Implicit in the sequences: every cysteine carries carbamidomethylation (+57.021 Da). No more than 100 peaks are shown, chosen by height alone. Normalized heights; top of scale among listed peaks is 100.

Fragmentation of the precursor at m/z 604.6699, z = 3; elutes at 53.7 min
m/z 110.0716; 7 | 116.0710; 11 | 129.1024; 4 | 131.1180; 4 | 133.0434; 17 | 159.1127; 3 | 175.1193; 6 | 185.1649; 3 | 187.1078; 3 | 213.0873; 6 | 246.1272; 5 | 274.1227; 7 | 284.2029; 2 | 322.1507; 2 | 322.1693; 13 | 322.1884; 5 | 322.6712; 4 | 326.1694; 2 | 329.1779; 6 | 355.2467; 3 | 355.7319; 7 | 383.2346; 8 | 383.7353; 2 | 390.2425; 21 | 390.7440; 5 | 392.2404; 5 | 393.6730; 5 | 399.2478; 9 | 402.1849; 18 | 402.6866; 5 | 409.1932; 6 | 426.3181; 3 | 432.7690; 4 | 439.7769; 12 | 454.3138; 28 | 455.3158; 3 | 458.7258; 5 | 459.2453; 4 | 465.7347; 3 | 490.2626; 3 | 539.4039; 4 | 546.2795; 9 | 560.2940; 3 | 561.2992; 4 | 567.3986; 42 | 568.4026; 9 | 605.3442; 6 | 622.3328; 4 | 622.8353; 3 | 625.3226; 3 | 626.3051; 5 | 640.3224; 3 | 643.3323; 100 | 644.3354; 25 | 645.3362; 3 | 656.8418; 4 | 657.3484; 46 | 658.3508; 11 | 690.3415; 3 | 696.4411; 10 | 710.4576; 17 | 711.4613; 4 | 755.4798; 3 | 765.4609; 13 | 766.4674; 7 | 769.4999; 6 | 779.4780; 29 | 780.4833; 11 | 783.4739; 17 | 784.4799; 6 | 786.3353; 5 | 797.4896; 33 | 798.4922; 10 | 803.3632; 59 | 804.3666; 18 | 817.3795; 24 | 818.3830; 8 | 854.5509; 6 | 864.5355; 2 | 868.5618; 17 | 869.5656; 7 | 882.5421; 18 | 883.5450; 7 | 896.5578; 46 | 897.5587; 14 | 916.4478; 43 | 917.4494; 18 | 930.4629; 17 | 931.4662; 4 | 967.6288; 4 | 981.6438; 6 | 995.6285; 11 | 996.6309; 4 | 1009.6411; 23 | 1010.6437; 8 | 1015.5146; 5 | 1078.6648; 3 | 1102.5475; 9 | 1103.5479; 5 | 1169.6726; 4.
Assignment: RVVIIESVLCPSHFR
Assignment confidence: 99%
Modifications: only the fixed ones
Molecular formula: C81H134N24O21S
Calculated mass: 1810.9876 Da
Mass error: +0.1 ppm
Share of listed intensity explained: 63%
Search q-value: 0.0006
Protein match: Actin-related protein 10 (ACTR10, Q9NZ32)
Protein positions: 88-102
Neutral mass: 1810.988 Da
Order not fixed by the main ion series: R1-V3, I4-E6
Identified fragments:
175.12	y1 +R
322.19	y2 +F
459.25	y3 +H
546.28	y4 +S
643.33	y5 +P
322.17	y5(2+)
803.36	y6 +C
402.18	y6(2+)
916.45	y7 +L
458.73	y7(2+)
1015.51	y8 +V
1102.55	y9 +S
355.25	b3 +RVV
710.46	b6 +IIE
355.73	b6(2+)
797.49	b7 +S
399.25	b7(2+)
896.56	b8 +V
1009.64	b9 +L
1169.67	b10 +C
625.32	y5-H2O
626.31	y5-NH3
786.34	y6-NH3
393.67	y6-NH3(2+)
779.48	b7-H2O
390.24	b7-H2O(2+)
439.78	b8-H2O(2+)
868.56	a8
981.64	a9
159.11	int SV-CO
187.11	int SV
246.13	int LC-CO
274.12	int LC
322.15	int PSH
110.07	imm H
133.04	imm C(cam)
322.67	y5(2+) isotope
390.74	b7-H2O(2+) isotope
402.69	y6(2+) isotope
644.34	y5 isotope
645.34	y5 2nd isotope
711.46	b6 isotope
780.48	b7-H2O isotope
798.49	b7 isotope
804.37	y6 isotope
869.57	a8 isotope
897.56	b8 isotope
917.45	y7 isotope
1010.64	b9 isotope
1103.55	y9 isotope

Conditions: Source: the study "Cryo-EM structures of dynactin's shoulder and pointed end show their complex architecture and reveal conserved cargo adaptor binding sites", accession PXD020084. The biological material was derived from Homo sapiens. Structural study of the dynactin complex combining cryo-EM with crosslinking mass spectrometry to build models of the shoulder and pointed end. Purified dynactin was crosslinked with BS3, digested, and crosslinked peptides were enriched by strong cation exchange and size exclusion chromatography fractionation before LC-MS/MS; crosslinks support subunit assignment. Conditions of this sample: run type: fraction series; material: purified dynactin complex from brain; treatment: BS3 crosslinking; dose: 1.5 mM BS3; time: 2 hours crosslinking at 4 °C; extract: strong cation exchange crosslink enrichment; fraction: SCX fractions 22-23. The digesting enzyme was trypsin. The instrument used was Orbitrap Fusion Lumos.